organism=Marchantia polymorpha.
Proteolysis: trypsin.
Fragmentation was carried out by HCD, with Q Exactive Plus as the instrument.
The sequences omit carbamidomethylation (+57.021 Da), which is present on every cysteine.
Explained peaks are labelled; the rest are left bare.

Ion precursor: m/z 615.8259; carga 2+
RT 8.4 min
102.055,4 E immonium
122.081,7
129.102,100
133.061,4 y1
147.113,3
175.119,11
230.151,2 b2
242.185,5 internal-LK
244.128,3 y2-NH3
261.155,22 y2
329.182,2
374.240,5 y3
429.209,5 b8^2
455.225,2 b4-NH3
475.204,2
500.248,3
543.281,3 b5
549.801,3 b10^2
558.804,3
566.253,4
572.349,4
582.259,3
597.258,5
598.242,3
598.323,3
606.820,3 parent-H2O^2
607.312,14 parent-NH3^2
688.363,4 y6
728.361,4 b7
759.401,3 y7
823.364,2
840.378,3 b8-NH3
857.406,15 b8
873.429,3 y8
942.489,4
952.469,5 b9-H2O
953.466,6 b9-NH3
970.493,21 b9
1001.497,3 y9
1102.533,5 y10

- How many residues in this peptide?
  11 residues in total.

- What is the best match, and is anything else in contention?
  - KTQNAANELKN (almost certain)